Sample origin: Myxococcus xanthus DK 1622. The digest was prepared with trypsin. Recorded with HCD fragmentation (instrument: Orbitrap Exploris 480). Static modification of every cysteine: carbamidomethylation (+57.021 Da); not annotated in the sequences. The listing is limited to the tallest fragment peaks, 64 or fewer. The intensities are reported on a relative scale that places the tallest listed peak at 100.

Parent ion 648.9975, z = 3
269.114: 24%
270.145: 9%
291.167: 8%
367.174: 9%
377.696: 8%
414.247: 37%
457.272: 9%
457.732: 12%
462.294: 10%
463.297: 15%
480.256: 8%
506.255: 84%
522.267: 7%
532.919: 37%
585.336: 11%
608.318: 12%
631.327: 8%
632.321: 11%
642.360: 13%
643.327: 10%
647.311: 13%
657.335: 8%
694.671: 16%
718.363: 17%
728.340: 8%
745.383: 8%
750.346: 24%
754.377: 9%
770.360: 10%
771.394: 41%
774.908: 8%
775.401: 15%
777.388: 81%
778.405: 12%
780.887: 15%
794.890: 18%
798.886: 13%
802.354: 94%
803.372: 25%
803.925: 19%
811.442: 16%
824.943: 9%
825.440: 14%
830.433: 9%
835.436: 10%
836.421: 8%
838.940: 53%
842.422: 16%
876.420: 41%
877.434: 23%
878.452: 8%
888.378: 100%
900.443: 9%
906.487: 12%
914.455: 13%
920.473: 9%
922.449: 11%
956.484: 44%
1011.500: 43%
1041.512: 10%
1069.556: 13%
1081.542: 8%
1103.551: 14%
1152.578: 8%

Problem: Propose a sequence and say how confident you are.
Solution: KASVAQGEAGGITQHIGAYS
Posterior probability: 99%
Could also be: -

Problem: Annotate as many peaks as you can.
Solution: y2 269.114; y6 647.311; y8 876.420; y11 1103.551; b5 457.272; b6 585.336; b7 642.360; b8 771.394; b9 842.422; b11 956.484; b12 1069.556; b15++ 718.363; b16++ 774.908; b18++ 838.940; b19++ 920.473; y19-NH3++ 900.443; b3-NH3 270.145; b8-NH3 754.377; b8-NH3++ 377.696; b13-H2O 1152.578; b18-NH3++ 830.433; precursor-NH3+++ 643.327; int(TQH) 367.174; int(ITQH) 480.256

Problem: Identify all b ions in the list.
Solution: b5, b6, b7, b8, b9, b11, b12, b15, b16, b18 and b19.